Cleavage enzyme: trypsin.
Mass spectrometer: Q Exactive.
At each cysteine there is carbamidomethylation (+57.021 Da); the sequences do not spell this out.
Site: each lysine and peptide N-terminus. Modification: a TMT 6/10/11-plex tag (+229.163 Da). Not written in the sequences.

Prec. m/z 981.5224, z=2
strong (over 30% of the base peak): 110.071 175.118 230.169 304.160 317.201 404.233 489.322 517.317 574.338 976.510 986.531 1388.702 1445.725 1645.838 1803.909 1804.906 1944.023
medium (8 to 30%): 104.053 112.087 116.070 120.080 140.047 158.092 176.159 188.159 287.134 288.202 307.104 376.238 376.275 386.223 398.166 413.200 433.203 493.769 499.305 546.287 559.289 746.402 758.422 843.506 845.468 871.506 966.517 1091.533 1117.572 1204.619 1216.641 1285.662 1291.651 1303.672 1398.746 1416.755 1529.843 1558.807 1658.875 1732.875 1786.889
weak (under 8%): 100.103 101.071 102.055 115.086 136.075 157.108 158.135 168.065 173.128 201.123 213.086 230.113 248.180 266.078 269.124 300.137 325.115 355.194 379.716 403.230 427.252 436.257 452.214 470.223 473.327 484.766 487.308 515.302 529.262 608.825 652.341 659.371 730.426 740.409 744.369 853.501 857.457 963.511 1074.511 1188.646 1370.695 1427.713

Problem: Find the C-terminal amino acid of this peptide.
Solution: The residue is arginine (R).

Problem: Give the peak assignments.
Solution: 175.118 -> y1, 304.160 -> y2, 433.203 -> y3, 546.287 -> y4, 659.371 -> y5, 746.402 -> y6, 845.468 -> y7, 976.510 -> y8, 1091.533 -> y9, 1204.619 -> y10, 1291.651 -> y11, 1388.702 -> y12, 1445.725 -> y13, 1558.807 -> y14, 1645.838 -> y15, 317.201 -> b1, 404.233 -> b2, 517.317 -> b3, 574.338 -> b4, 758.422 -> b6, 871.506 -> b7, 986.531 -> b8, 1117.572 -> b9, 1216.641 -> b10, 1303.672 -> b11, 1416.755 -> b12, 1529.843 -> b13, 1658.875 -> b14, 157.108 -> y1-18, 158.092 -> y1-17, 287.134 -> y2-17, 529.262 -> y4-17, 1074.511 -> y9-17, 1370.695 -> y12-18, 1427.713 -> y13-18, 386.223 -> b2-18, 499.305 -> b3-18, 740.409 -> b6-18, 853.501 -> b7-18, 1285.662 -> b11-18, 1398.746 -> b12-18, 376.238 -> a2, 489.322 -> a3, 730.426 -> a6, 843.506 -> a7, 1188.646 -> a10, 173.128 -> int. SL-28, 201.123 -> int. SL, 355.194 -> int. SLGP, 413.200 -> int. PSLD, 102.055 -> imm E, 104.053 -> imm M, 112.087 -> imm R-17, 230.169 -> tag ion

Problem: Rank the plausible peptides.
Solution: SSLGPSLDMVSLIEER - very high, 99%

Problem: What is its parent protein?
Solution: Rubisco LSMT substrate-binding domain-containing protein (NEMVEDRAFT_v1g246352, A7SND2), residues 89 to 104.